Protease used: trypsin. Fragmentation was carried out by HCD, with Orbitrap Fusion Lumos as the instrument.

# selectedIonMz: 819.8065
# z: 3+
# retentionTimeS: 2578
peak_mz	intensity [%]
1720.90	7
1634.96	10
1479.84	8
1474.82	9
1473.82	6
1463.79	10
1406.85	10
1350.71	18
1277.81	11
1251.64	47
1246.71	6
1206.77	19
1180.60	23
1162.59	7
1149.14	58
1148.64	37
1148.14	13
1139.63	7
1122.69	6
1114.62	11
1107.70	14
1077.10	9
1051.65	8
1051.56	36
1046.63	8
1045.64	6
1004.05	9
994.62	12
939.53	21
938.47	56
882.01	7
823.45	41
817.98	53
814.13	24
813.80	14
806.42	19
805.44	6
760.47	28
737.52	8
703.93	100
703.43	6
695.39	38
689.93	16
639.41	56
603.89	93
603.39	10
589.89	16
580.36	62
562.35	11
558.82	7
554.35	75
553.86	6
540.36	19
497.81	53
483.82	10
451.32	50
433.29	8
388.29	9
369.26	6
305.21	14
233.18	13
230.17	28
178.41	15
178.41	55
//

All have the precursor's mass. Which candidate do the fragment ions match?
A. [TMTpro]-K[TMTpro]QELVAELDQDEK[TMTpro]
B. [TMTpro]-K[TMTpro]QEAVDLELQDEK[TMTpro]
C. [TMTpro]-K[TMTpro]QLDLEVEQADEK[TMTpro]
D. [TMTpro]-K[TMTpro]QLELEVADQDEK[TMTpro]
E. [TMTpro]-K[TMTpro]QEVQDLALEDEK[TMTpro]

Choice A, [TMTpro]-K[TMTpro]QELVAELDQDEK[TMTpro].

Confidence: 0.99
Peak assignments: 703.93: b7++, 603.89: b5++, 554.35: b4++, 580.36: y2, 938.47: y5, 639.41: b6++, 497.81: b3++, 817.98: b9++, 451.32: y1, 1251.64: y8, 823.45: y4, 695.39: y3, 1051.56: y6, 760.47: b8++, 814.13: p-NH3+++, 1180.60: y7, 939.53: b11++, 1206.77: b5, 806.42: y4-NH3, 1350.71: y9, 1107.70: b4, 305.21: whole tag, 813.80: p-H2O+++, 994.62: b3, 1277.81: b6, 562.35: y2-H2O, 1463.79: y10, 1406.85: b7, 1634.96: b9, 1004.05: b12++, 737.52: b1, 433.29: b2++, 1162.59: y7-H2O, 1720.90: y12, 882.01: b10++, 369.26: b1++, 805.44: y4-H2O